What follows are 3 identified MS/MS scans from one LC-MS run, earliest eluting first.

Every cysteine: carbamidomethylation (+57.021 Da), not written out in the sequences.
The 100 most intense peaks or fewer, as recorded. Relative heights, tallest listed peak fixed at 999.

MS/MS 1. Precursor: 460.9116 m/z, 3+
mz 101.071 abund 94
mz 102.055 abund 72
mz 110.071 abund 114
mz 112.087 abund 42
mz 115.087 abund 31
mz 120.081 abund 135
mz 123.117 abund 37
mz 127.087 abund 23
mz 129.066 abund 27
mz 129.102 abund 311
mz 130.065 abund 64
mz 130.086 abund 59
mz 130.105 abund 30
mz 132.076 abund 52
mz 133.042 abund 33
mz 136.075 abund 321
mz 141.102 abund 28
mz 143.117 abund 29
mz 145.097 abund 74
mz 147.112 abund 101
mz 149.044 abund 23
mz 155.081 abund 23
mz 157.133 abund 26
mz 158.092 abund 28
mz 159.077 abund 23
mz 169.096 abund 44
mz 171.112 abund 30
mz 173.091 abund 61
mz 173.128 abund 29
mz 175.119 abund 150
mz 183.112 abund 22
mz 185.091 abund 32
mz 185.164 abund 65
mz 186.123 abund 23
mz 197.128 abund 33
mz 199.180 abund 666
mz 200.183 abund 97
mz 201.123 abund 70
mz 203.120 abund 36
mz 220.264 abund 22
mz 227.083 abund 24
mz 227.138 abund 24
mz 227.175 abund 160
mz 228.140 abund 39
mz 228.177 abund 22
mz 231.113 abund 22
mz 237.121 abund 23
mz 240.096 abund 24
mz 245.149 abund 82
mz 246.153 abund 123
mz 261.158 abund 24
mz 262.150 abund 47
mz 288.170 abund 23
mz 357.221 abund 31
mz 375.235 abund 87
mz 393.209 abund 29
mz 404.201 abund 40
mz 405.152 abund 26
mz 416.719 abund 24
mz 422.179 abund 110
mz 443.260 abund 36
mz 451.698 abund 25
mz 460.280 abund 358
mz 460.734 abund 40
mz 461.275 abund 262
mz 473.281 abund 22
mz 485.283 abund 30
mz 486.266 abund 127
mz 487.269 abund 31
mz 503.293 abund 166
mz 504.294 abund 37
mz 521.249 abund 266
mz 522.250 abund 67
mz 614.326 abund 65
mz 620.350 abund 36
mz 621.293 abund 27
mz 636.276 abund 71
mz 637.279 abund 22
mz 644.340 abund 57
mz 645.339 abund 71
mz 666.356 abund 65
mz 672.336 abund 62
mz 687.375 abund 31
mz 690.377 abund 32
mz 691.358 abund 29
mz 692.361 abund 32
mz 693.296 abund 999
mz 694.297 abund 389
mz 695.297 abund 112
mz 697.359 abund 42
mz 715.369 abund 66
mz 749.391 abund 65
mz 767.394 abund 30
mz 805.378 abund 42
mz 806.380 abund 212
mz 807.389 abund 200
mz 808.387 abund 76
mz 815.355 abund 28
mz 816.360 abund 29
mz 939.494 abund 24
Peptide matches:
- RISEQTYQLSR (0.99)
Fragment annotation:
mz,ion
101.071,imm. Q
102.055,imm. E
112.087,imm. R-NH3
127.087,b(2)-NH3 2+
136.075,imm. Y
158.092,y(1)-NH3
175.119,y(1)
262.150,y(2)
357.221,b(3)
375.235,y(3)
485.283,y(4)-H2O
486.266,b(4)
487.269,b(4) iso1
503.293,y(4)
504.294,y(4) iso1
614.326,b(5)
666.356,y(5)
687.375,a(6)
697.359,b(6)-H2O
715.369,b(6)
749.391,y(6)-H2O
767.394,y(6)

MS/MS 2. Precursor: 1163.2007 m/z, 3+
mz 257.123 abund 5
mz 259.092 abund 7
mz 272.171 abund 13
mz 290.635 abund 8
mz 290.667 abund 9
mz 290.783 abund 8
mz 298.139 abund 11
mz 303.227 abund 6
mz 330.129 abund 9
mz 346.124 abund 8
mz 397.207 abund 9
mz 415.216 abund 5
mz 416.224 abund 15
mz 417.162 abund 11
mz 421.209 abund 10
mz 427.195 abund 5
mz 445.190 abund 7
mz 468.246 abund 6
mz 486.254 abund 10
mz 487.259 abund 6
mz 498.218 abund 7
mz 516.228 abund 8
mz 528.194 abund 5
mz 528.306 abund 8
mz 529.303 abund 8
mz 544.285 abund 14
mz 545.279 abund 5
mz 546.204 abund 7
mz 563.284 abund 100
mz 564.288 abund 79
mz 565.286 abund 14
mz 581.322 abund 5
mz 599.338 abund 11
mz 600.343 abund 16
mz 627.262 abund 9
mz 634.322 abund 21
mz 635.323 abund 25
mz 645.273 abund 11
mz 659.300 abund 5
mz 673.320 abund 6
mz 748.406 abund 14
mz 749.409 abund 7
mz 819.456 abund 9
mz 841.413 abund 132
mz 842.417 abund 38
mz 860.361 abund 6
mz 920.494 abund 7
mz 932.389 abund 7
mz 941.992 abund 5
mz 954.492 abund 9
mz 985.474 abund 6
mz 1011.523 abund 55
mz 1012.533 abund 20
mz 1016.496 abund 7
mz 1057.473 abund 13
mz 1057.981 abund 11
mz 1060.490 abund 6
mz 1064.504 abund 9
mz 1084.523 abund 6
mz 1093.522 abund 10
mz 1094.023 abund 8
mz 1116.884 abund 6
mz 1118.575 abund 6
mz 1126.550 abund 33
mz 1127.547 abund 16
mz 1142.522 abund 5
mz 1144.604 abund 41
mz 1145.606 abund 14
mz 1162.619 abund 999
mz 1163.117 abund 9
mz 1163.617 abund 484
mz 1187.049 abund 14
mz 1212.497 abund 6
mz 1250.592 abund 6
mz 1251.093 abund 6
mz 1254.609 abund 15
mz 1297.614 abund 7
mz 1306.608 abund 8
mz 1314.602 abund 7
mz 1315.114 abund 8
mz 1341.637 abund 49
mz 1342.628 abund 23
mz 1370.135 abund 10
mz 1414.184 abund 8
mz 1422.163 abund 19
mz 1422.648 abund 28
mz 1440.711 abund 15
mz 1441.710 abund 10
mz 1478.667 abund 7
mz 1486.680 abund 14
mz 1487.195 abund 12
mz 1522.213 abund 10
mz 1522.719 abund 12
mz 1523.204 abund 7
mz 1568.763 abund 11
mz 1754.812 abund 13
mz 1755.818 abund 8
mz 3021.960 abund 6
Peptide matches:
- VSEEAESQQQWDTSKGEQVSQN[Deamidated]GLPAEQGSPR (0.99)
Fragment annotation:
mz,ion
257.123,internal QQ
259.092,internal EE
272.171,y(2)
298.139,b(3)-H2O
330.129,internal EEA
346.124,internal SEE
416.224,y(4)
417.162,internal SEEA
421.209,y(8) 2+
445.190,b(4)
498.218,b(5)-H2O
516.228,b(5)
544.285,y(5)
627.262,b(6)-H2O
645.273,b(6)
673.320,y(6)
841.413,y(8)
842.417,y(8) iso1
860.361,b(8)
954.492,y(9)
985.474,y(19) 2+
1011.523,y(10)
1012.533,y(10) iso1
1084.523,y(21)-H2O 2+
1093.522,y(21) 2+
1094.023,y(21) 2+ iso1
1126.550,y(11)
1127.547,y(11) iso1
1250.592,y(23) 2+
1251.093,y(23) 2+ iso1
1254.609,y(12)
1314.602,y(24) 2+
1315.114,y(24) 2+ iso1
1341.637,y(13)
1370.135,y(25)-NH3 2+
1422.163,y(26) 2+
1440.711,y(14)
1441.710,y(14) iso1
1486.680,y(27) 2+
1487.195,y(27) 2+ iso1
1522.213,y(28) 2+
1522.719,y(28) 2+ iso1
1568.763,y(15)
1754.812,y(17)
1755.818,y(17) iso1

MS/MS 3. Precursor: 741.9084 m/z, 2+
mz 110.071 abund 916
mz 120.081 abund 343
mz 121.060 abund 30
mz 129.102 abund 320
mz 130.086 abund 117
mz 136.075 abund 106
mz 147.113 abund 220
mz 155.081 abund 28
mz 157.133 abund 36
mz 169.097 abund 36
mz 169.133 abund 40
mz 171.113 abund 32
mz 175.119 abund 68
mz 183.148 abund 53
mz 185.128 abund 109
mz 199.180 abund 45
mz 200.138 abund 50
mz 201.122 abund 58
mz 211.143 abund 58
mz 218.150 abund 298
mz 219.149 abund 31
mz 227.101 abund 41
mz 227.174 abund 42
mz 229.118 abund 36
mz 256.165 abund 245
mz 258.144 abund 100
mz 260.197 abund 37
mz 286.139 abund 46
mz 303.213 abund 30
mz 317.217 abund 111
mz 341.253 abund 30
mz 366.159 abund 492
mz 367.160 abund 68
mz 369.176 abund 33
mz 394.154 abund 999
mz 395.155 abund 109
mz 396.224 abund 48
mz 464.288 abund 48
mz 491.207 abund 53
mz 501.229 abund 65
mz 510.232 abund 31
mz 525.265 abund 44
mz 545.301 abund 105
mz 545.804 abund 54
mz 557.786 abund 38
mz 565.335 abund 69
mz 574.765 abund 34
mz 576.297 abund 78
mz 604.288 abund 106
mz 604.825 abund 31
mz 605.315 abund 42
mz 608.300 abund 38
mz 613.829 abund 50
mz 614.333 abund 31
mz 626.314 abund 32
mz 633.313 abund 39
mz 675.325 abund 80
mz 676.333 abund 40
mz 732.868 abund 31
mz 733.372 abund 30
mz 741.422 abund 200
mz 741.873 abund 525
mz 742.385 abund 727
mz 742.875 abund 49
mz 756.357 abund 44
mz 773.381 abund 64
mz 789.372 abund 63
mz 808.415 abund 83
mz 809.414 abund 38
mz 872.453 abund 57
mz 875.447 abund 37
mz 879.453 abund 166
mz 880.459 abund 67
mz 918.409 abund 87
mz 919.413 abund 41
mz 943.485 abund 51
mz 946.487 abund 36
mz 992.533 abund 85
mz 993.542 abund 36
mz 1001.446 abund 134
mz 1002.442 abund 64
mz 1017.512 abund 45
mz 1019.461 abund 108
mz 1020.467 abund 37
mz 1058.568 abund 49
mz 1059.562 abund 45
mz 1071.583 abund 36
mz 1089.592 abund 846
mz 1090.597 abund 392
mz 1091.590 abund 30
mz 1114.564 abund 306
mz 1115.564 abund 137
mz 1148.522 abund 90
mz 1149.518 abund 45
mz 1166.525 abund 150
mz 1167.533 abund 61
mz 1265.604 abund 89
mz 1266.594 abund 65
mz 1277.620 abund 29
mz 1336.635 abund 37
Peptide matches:
- LAALPAAELVQACR (0.90)
Fragment annotation:
mz,ion
157.133,a(2)
175.119,y(1)
185.128,b(2)
256.165,b(3)
557.786,y(10) 2+
633.313,y(5)
875.447,y(7)
1017.512,y(9)
1114.564,y(10)
1115.564,y(10) iso1

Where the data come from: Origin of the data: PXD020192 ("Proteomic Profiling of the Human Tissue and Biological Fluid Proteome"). Sample: Homo sapiens. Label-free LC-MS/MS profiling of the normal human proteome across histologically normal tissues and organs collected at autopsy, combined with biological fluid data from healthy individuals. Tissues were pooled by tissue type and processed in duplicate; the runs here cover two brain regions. The sample: material: frontal cortex; clinical group: normal. Proteolysis: trypsin. The instrument was Q Exactive HF, and the fragmentation method was HCD.